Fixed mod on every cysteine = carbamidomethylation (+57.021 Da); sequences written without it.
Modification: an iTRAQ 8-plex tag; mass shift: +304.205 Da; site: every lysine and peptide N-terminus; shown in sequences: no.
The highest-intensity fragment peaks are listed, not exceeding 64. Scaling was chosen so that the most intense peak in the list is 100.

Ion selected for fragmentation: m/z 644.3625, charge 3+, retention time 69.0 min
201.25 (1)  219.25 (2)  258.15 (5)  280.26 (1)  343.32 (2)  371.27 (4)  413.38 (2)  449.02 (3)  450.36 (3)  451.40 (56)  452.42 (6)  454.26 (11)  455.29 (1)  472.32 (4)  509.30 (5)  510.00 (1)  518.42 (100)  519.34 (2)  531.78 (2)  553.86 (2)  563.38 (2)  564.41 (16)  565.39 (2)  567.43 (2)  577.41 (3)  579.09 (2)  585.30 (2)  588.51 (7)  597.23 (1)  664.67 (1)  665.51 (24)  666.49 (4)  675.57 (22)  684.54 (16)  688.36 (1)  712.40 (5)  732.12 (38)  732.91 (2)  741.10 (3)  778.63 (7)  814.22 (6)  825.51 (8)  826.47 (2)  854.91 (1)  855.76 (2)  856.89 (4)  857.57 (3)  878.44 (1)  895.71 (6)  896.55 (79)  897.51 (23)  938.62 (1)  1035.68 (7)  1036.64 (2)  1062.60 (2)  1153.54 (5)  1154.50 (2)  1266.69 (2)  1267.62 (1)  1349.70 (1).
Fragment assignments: 451.40 = y1+ +K; 564.41 = y2+ +L; 665.51 = y3+ +T; 778.63 = y4+ +I; 938.62 = y5+ +C; 1035.68 = y6+ +P; 518.42 = y6++; 553.86 = y7++ +A; 712.40 = b3+ +YED; 825.51 = b4+ +L; 896.55 = b5+ +A; 449.02 = b5++; 1153.54 = b7+ +PC; 577.41 = b7++; 1266.69 = b8+ +I; 684.54 = b9++ +T; 741.10 = b10++ +L; 509.30 = y6-H2O++; 675.57 = b9-H2O++; 732.12 = b10-H2O++; 452.42 = y1+ iso1; 565.39 = y2+ iso1; 666.49 = y3+ iso1; 826.47 = b4+ iso1; 897.51 = b5+ iso1; 1036.64 = y6+ iso1; 1154.50 = b7+ iso1; 1267.62 = b8+ iso1
Possible identities:
- YEDLAPCITLK: 99%
Modifications: only the fixed ones | Molecular formula: C73[13C]14H143N19[15N]2O25S | Calculated mass: 1930.0695 Da | Explained intensity: 84% | Backbone bonds with an ion: 8 of 10 | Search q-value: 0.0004 | Protein: Tripeptidyl-peptidase 2 (Tpp2, Q64560) | Order not fixed by the main ion series: Y1-D3

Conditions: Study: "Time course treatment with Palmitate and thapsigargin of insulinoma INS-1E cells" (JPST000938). The analysed material came from Rattus rattus. Proteins were proteolysed with trypsin. Instrument used: LTQ Orbitrap Velos. Fragmentation used: CID. Fragments were measured at unit resolution, so match them within 0.5 m/z.